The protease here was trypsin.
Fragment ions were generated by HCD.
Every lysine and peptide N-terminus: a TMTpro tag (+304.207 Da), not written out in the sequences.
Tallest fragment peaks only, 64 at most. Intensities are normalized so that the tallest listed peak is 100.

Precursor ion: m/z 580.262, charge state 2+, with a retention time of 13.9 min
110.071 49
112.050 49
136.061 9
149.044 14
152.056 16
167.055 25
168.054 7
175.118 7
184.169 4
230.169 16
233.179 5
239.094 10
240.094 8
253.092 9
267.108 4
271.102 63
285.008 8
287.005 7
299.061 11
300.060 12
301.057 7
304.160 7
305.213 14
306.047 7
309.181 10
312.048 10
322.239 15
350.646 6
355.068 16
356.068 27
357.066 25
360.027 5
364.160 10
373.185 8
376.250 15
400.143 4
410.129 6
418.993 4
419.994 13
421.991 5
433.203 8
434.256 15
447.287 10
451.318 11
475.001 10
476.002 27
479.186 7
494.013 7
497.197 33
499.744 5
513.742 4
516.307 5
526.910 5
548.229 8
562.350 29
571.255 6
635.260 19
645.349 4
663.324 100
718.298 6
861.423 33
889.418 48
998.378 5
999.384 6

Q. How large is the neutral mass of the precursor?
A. First m/z − 1.00728, then × 2: 1158.509 Da.

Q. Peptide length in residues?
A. Residues: 7.

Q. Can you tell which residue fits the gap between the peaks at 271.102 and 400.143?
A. Peak-to-peak difference 129.041; matches glutamate (E), residue mass 129.043.

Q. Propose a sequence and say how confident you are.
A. ENDPEHD (0.95)

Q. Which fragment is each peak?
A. H immonium (110.07); y4-H2O++ (240.09); y2-H2O (253.09); y2 (271.10); cleaved tag (305.21); int PEH (364.16); y3 (400.14); b1 (434.26); y4-H2O (479.19); y4 (497.20); b6++ (513.74); precursor-H2O++ (571.26); b3 (663.32); a5 (861.42); b5 (889.42)

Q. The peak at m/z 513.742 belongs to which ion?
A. The peak at m/z 513.742 belongs to b6++, i.e. the first 6 residues (ENDPEH), charge 2+.

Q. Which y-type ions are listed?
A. y2, y3 and y4.